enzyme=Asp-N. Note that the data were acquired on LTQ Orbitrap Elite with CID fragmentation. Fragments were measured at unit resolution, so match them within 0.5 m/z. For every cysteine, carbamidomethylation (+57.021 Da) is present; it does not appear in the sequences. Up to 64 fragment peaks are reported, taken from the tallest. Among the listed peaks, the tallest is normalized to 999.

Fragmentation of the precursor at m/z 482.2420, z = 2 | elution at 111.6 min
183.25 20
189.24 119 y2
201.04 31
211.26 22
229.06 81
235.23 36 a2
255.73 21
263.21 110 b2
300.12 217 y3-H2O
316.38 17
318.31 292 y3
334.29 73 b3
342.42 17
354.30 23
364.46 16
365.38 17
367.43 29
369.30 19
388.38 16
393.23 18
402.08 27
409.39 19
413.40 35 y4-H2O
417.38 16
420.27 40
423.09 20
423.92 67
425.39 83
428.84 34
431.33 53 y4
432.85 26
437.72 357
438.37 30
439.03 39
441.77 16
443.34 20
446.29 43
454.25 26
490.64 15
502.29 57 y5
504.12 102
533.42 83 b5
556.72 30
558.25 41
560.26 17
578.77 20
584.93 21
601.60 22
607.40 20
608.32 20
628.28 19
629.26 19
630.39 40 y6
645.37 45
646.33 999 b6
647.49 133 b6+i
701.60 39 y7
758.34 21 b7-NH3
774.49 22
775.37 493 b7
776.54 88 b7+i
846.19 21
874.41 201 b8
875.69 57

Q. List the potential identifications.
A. DFAQALEVA [0.99]

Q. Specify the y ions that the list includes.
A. y2, y3, y4, y5, y6 and y7.

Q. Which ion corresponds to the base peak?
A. At m/z 646.33 the ion is b6, which denotes the first 6 residues (DFAQAL), charge 1+.

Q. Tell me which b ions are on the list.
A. b2, b3, b5, b6, b7 and b8.

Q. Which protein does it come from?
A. Homocysteine synthase (met17, O13326), residues 421 to 429.